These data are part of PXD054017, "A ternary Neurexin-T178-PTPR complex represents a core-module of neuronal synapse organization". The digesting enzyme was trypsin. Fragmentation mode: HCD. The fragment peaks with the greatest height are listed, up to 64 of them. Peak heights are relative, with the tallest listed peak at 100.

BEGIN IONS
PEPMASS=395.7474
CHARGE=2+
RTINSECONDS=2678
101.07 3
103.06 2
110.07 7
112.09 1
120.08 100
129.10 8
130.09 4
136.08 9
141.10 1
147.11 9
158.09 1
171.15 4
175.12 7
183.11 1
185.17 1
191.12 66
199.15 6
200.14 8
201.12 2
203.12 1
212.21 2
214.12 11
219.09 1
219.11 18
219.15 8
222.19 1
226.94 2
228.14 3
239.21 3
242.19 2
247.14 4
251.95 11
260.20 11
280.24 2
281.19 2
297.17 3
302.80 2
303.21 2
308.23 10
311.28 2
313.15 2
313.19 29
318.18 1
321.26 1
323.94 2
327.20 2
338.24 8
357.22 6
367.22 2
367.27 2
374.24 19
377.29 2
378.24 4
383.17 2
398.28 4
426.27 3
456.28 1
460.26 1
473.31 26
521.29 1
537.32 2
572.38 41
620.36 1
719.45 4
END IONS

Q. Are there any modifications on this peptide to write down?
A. No, none to report.

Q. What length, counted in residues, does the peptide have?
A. Its length is 7 residues.

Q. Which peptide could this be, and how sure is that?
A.
1. AFVVNIK [99%]

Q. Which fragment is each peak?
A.
| m/z | ion |
|---|---|
| 120.08 | imm F |
| 129.10 | y_1-H2O |
| 130.09 | y_1-NH3 |
| 147.11 | y_1 |
| 171.15 | int(VV-CO) |
| 191.12 | a_2 |
| 199.15 | int(VV) |
| 200.14 | int(NI-CO) |
| 214.12 | int(VN) |
| 219.11 | b_2 |
| 219.15 | int(FV-CO) |
| 228.14 | int(NI) |
| 242.19 | y_2-H2O |
| 247.14 | int(FV) |
| 260.20 | y_2 |
| 313.19 | int(VVN) |
| 318.18 | b_3 |
| 327.20 | int(VNI) |
| 357.22 | y_3-NH3 |
| 374.24 | y_3 |
| 426.27 | int(VVNI) |
| 456.28 | y_4-NH3 |
| 460.26 | int(FVVN) |
| 473.31 | y_4 |
| 572.38 | y_5 |
| 719.45 | y_6 |

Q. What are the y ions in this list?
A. y1, y2, y3, y4, y5 and y6.

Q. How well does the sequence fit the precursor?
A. The m/z should be 395.7447 in theory, so the error is +6.8 ppm.

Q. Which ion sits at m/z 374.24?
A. The peak at m/z 374.24 is y_3: the last 3 residues (NIK), charge 1+.